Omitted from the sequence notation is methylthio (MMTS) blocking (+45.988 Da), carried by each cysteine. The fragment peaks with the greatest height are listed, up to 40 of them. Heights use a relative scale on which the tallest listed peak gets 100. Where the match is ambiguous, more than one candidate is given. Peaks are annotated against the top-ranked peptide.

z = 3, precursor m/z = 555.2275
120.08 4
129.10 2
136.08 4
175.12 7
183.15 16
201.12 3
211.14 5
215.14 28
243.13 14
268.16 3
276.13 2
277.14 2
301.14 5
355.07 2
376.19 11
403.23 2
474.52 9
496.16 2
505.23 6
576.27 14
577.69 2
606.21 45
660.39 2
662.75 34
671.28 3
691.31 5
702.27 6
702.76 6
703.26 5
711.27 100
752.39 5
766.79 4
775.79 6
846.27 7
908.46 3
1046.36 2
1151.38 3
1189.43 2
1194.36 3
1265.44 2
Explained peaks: y1 +R at 175.12 | y3 +SN at 376.19 | y4 +E at 505.23 | y5 +A at 576.27 | y6 +D at 691.31 | y8 2+ +CE[+21.9819] at 496.16 | y9 2+ +Y at 577.69 | y10 2+ +G at 606.21 | y11 2+ +L at 662.75 | y12 2+ +P at 711.27 | y12 3+ at 474.52 | y13 2+ +E at 775.79 | b2 +IE at 243.13 | y12-H2O 2+ at 702.27 | y12-NH3 2+ at 702.76 | y13-H2O 2+ at 766.79 | a2 at 215.14 | internal PL-CO at 183.15 | internal PL at 211.14 | internal PLG at 268.16 | immonium Y at 136.08
Possible identities:
- IEPLGYCEDAESNR with a sodium ion in place of a proton (+21.982 Da); the site is not settled | 90%
Taxon: Homo sapiens
Measured neutral mass: 1662.661 Da

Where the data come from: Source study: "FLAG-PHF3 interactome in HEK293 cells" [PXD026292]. This one is from Homo sapiens. Protease: trypsin. How were the spectra acquired? On Q Exactive, using HCD.